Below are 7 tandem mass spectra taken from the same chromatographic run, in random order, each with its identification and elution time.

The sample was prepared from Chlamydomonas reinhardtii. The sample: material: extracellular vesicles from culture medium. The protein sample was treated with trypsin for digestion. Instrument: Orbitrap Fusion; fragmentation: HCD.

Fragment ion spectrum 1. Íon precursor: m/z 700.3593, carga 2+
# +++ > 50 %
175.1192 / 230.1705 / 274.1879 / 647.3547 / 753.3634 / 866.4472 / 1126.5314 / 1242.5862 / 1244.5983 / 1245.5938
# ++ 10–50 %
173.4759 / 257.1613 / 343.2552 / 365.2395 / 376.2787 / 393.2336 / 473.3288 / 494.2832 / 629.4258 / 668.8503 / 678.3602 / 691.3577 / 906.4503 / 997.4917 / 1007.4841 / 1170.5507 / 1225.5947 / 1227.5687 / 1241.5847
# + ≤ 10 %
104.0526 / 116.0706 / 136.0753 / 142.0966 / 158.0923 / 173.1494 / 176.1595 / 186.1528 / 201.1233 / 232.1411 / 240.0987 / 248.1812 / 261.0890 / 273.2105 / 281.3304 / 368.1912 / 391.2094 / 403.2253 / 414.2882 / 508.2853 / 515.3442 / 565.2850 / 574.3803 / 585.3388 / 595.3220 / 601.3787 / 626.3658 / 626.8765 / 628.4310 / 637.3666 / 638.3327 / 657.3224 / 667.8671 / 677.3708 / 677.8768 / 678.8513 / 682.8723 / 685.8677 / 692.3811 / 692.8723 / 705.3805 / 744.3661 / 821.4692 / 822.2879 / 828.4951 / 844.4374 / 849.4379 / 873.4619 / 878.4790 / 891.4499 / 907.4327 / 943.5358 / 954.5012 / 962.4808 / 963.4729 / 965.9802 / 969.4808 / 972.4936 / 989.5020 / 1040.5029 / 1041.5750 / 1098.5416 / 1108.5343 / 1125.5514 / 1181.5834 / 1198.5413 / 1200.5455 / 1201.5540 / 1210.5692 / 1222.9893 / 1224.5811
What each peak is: [(104.0526, "Imm-M"), (136.0753, "Imm-Y"), (158.0923, "y1-17"), (175.1192, "y1"), (230.1705, "intact tag"), (257.1613, "y2-17"), (261.0890, "ME internal"), (274.1879, "y2"), (365.2395, "a1"), (393.2336, "b1"), (494.2832, "b2"), (638.3327, "b4"), (647.3547, "y5"), (691.3577, "parent-18^2+"), (744.3661, "y6-18"), (753.3634, "b5"), (866.4472, "b6"), (997.4917, "b7"), (1007.4841, "y9"), (1098.5416, "a8"), (1126.5314, "b8"), (1225.5947, "b9")]
Call: (+229.16)-YTGSDLMEVR
Confidence: 0.99
Eluted at 19.3 min

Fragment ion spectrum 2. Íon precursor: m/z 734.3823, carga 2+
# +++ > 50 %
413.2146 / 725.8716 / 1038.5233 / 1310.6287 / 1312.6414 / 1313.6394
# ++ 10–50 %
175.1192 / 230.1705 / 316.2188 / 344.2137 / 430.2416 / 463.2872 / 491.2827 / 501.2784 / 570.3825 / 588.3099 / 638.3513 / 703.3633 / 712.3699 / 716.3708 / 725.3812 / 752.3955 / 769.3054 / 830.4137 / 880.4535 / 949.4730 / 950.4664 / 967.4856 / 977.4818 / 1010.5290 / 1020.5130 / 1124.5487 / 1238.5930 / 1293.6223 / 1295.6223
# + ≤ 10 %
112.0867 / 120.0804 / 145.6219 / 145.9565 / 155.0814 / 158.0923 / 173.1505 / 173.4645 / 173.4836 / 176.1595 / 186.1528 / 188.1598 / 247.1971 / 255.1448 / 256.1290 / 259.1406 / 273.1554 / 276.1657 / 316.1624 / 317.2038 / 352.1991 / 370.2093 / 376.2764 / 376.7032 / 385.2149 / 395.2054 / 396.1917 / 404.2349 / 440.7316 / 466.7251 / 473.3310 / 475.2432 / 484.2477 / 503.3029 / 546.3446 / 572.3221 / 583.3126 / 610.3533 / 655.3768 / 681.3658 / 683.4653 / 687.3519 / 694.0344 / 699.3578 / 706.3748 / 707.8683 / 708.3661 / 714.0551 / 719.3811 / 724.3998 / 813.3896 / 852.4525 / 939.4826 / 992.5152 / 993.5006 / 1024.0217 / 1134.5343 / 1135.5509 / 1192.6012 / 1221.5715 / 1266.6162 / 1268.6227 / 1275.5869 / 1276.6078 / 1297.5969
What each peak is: [(112.0867, "Imm-R-17"), (120.0804, "Imm-F"), (155.0814, "PG internal"), (158.0923, "y1-17"), (175.1192, "y1"), (230.1705, "intact tag"), (256.1290, "SAP internal"), (259.1406, "y2-17"), (276.1657, "y2"), (316.1624, "y3-17"), (316.2188, "a1"), (344.2137, "b1"), (413.2146, "y4-17"), (430.2416, "y4"), (463.2872, "a2"), (484.2477, "y5-17"), (491.2827, "b2"), (501.2784, "y5"), (588.3099, "y6"), (610.3533, "a3"), (638.3513, "b3"), (716.3708, "y7"), (724.3998, "a4"), (725.3812, "parent-18^2+"), (725.8716, "parent-17^2+"), (752.3955, "b4"), (813.3896, "y8-17"), (830.4137, "y8"), (852.4525, "a5"), (880.4535, "b5"), (949.4730, "b6-18"), (950.4664, "b6-17"), (967.4856, "b6"), (977.4818, "y9"), (1010.5290, "a7"), (1020.5130, "b7-18"), (1038.5233, "b7"), (1124.5487, "y10"), (1192.6012, "b9"), (1276.6078, "b10-17")]
Call: (+229.16)-NFFNQSAPGTR
Confidence: 0.99
Eluted at 17.4 min

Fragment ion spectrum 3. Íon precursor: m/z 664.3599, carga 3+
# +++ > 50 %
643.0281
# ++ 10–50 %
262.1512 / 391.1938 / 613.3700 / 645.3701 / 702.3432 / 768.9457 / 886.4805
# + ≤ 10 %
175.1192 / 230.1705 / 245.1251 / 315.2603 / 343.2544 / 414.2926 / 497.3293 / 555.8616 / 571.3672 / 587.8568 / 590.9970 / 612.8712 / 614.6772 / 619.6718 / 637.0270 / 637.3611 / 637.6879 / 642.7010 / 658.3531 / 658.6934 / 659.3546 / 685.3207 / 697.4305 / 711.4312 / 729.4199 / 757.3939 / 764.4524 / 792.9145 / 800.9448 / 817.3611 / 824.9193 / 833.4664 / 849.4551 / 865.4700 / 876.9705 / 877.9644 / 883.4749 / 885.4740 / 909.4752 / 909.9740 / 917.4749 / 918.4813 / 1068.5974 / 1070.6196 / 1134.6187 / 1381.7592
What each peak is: [(175.1192, "y1"), (230.1705, "intact tag"), (245.1251, "y2-17"), (262.1512, "y2"), (315.2603, "a1"), (343.2544, "b1"), (391.1938, "y3"), (414.2926, "b2"), (497.3293, "b3-64"), (587.8568, "b6^2+"), (643.0281, "parent-64^3+"), (645.3701, "b7^2+"), (658.3531, "parent-18^3+"), (658.6934, "parent-18^3+ 13C"), (685.3207, "y6-17"), (702.3432, "y6"), (792.9145, "y12-64^2+"), (800.9448, "b10^2+"), (824.9193, "y12^2+"), (865.4700, "b11^2+")]
Call: (+229.16)-LAM(+15.99)QQK(+229.16)DPVDESR
Confidence: 0.99
Eluted at 11.9 min

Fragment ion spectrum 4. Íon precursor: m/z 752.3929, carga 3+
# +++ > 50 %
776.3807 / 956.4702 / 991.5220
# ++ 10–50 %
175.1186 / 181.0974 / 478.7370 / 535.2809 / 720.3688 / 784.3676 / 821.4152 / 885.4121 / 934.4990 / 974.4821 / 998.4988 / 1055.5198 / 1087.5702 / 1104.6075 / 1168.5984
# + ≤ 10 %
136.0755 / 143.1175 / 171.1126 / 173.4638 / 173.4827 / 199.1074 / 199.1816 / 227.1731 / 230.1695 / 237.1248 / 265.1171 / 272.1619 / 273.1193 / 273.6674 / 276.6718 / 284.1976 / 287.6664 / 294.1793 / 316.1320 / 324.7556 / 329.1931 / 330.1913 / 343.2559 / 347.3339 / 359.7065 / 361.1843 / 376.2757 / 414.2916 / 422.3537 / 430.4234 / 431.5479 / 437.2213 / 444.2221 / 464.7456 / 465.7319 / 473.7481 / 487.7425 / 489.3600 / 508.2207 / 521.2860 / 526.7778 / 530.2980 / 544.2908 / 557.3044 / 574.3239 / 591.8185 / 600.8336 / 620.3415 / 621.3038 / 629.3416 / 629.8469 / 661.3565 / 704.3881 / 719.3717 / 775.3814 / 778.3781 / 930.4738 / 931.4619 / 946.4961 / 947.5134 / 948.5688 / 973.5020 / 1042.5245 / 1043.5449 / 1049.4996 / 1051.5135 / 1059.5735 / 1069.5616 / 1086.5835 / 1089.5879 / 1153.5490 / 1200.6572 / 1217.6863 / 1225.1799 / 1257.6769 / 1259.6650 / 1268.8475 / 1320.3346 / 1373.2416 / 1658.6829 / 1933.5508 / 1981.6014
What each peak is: [(136.0755, "Imm-Y"), (143.1175, "LG-28 internal"), (171.1126, "LG internal"), (175.1186, "y1"), (181.0974, "y3^2+"), (199.1074, "PT internal"), (230.1695, "intact tag"), (237.1248, "TY-28 internal"), (265.1171, "TY internal"), (272.1619, "GIT internal"), (273.1193, "y2-17"), (284.1976, "LLG internal"), (343.2559, "b1"), (361.1843, "y3"), (414.2916, "b2"), (444.2221, "y4-64"), (508.2207, "y4"), (557.3044, "y5-64"), (574.3239, "b3"), (621.3038, "y5"), (661.3565, "b4"), (720.3688, "y6-64"), (776.3807, "b5"), (784.3676, "y6"), (821.4152, "y7-64"), (885.4121, "y7"), (934.4990, "y8-64"), (956.4702, "b7-18"), (974.4821, "b7"), (991.5220, "y9-64"), (998.4988, "y8"), (1055.5198, "y9"), (1059.5735, "a8"), (1069.5616, "b8-18"), (1087.5702, "b8"), (1104.6075, "y10-64"), (1168.5984, "y10"), (1200.6572, "b9"), (1217.6863, "y11-64"), (1257.6769, "b10")]
Call: (+229.16)-LAC(+57.02)SDPTLLGITYLM(+15.99)ADR
Confidence: 0.99
Eluted at 33.9 min

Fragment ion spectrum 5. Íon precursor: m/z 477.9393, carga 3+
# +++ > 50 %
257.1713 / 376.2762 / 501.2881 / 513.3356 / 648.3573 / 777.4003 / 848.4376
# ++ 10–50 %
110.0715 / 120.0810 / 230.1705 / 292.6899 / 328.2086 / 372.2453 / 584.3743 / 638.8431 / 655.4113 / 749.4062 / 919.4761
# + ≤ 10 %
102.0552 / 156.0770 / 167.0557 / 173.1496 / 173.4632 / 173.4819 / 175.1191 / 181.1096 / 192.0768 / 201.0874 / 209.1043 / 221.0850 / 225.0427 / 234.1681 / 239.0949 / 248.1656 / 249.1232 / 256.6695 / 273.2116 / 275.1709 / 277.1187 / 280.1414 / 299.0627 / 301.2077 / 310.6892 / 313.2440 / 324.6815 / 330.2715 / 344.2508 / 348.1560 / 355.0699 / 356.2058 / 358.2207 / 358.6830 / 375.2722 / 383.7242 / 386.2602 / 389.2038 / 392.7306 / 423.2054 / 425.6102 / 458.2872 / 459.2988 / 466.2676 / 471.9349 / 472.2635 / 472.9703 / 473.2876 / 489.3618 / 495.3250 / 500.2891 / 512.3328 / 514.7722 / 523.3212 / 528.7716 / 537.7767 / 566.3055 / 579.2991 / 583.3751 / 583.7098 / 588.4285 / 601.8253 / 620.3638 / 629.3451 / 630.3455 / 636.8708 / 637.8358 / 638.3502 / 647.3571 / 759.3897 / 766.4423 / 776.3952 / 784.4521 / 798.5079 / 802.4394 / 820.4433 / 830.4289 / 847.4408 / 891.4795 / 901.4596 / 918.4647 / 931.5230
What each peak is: [(102.0552, "Imm-E"), (110.0715, "Imm-H"), (120.0810, "Imm-F"), (181.1096, "AH-28 internal"), (201.0874, "AE internal"), (209.1043, "AH internal"), (230.1705, "intact tag"), (249.1232, "EF-28 internal"), (257.1713, "y2^2+"), (273.2116, "a1"), (277.1187, "EF internal"), (280.1414, "AAH internal"), (292.6899, "y3^2+"), (301.2077, "b1"), (328.2086, "y4^2+"), (344.2508, "a2"), (348.1560, "AEF internal"), (372.2453, "b2"), (376.2762, "y1"), (383.7242, "y5-18^2+"), (392.7306, "y5^2+"), (466.2676, "y6^2+"), (471.9349, "parent-18^3+"), (472.2635, "parent-17^3+"), (495.3250, "y2-18"), (501.2881, "b3"), (513.3356, "y2"), (528.7716, "b8^2+"), (566.3055, "y8^2+"), (584.3743, "y3"), (620.3638, "a4"), (630.3455, "b4-18"), (648.3573, "b4"), (655.4113, "y4"), (749.4062, "a5"), (759.3897, "b5-18"), (766.4423, "y5-18"), (777.4003, "b5"), (784.4521, "y5"), (820.4433, "a6"), (830.4289, "b6-18"), (848.4376, "b6"), (891.4795, "a7"), (901.4596, "b7-18"), (919.4761, "b7"), (931.5230, "y6")]
Call: (+229.16)-AAEFEAAHK(+229.16)
Confidence: 0.99
Eluted at 13.1 min

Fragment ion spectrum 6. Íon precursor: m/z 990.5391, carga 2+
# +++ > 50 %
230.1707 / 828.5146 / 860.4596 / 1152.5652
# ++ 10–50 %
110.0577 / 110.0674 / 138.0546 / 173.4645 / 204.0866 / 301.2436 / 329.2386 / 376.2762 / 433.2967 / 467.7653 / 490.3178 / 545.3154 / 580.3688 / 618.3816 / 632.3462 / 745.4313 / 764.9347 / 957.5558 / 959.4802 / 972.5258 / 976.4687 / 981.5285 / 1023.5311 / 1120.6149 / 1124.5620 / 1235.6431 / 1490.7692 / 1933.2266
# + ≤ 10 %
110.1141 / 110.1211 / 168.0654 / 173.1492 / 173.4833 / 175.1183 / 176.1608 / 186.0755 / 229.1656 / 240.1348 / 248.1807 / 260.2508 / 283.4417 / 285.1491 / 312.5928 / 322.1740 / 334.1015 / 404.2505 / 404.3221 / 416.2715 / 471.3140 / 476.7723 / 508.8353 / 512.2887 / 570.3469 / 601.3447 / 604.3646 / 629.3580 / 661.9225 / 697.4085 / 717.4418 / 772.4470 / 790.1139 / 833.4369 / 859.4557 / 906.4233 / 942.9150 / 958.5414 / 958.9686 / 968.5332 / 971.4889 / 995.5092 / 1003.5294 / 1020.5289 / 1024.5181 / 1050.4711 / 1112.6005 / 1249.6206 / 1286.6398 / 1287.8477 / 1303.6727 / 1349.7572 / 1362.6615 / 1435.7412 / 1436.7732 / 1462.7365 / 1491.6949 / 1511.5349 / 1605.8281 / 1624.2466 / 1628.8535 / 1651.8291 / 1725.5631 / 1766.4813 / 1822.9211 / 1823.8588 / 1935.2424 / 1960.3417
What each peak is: [(230.1707, "intact tag"), (301.2436, "a1"), (329.2386, "b1"), (376.2762, "y1"), (416.2715, "b2"), (490.3178, "y2"), (545.3154, "b3"), (601.3447, "y3-17"), (618.3816, "y3"), (632.3462, "b4"), (745.4313, "b5"), (828.5146, "y5"), (860.4596, "b6"), (957.5558, "y6"), (981.5285, "parent-18^2+"), (1023.5311, "b7"), (1120.6149, "y7"), (1124.5620, "a8"), (1152.5652, "b8"), (1235.6431, "y8"), (1249.6206, "b9"), (1490.7692, "b11"), (1651.8291, "y12")]
Call: (+229.16)-VSESLDYEPIQNK(+229.16)
Confidence: 0.99
Eluted at 22.3 min

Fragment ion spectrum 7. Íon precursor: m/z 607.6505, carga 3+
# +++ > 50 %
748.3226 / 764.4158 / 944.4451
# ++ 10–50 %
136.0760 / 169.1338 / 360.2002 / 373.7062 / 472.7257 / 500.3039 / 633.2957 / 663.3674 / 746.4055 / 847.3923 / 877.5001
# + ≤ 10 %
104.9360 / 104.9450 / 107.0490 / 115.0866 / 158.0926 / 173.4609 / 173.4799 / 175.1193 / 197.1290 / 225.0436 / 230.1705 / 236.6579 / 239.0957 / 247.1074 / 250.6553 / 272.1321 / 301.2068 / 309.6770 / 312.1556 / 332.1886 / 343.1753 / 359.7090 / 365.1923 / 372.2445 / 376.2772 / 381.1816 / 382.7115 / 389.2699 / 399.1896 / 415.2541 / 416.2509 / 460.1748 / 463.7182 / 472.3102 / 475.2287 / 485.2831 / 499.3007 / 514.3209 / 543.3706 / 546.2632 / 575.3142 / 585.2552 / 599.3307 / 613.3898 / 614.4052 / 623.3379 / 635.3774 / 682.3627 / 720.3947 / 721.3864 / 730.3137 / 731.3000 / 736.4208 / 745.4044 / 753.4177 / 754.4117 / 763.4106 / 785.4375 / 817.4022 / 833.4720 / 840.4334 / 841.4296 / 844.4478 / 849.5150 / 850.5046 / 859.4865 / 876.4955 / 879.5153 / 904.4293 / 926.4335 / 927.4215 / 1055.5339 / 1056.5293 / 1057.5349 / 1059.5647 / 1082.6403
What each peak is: [(136.0760, "Imm-Y"), (158.0926, "y1-17"), (169.1338, "PV-28 internal"), (175.1193, "y1"), (197.1290, "PV internal"), (230.1705, "intact tag"), (301.2068, "b1"), (312.1556, "PVD internal"), (343.1753, "y3-17"), (360.2002, "y3"), (372.2445, "b2"), (399.1896, "PVDS internal"), (463.7182, "y9-18^2+"), (472.3102, "a3"), (472.7257, "y9^2+"), (475.2287, "y4"), (500.3039, "b3"), (546.2632, "y5"), (585.2552, "PVDSAD internal"), (633.2957, "y6"), (635.3774, "a4"), (663.3674, "b4"), (730.3137, "y7-18"), (731.3000, "y7-17"), (736.4208, "a5"), (746.4055, "b5-18"), (748.3226, "y7"), (764.4158, "b5"), (847.3923, "y8"), (859.4865, "b6-18"), (877.5001, "b6"), (926.4335, "y9-18"), (927.4215, "y9-17"), (944.4451, "y9"), (1057.5349, "y10")]
Call: (+229.16)-AAQYTLPVDSADANR
Confidence: 0.99
Eluted at 18.3 min